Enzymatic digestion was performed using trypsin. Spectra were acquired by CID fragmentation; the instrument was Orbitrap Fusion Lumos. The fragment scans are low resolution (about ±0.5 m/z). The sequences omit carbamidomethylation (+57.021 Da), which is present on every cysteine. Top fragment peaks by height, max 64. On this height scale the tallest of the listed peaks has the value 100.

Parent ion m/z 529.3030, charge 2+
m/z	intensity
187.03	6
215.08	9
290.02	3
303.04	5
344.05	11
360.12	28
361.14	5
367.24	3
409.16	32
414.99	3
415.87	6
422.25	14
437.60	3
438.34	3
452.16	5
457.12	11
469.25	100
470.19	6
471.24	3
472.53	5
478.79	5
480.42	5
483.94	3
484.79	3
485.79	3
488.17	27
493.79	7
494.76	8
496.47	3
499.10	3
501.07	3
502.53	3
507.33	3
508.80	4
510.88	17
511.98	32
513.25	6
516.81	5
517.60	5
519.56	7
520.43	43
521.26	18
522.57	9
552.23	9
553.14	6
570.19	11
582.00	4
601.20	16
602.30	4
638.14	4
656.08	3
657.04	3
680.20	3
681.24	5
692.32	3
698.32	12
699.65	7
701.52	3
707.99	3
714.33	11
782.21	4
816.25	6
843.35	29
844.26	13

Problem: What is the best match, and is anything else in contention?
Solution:
1. TIELLQGQR | secure

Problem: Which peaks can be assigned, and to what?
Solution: a2 at 187.03; b2 at 215.08; y2 at 303.04; b3 at 344.05; y3 at 360.12; y3 isotope at 361.14; y7^2 at 422.25; b4 at 457.12; y4 at 488.17; parent-H2O^2 at 520.43; b5-H2O at 552.23; b5 at 570.19; y5 at 601.20; y5 isotope at 602.30; b6-NH3 at 681.24; b6 at 698.32; y6 at 714.33; y7 at 843.35; y7 isotope at 844.26

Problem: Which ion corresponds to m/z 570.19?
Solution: m/z 570.19 is b5: the first 5 residues (TIELL), charge 1+.

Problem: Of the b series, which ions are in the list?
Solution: b2, b3, b4, b5 and b6.

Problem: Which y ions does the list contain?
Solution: y2, y3, y4, y5, y6 and y7.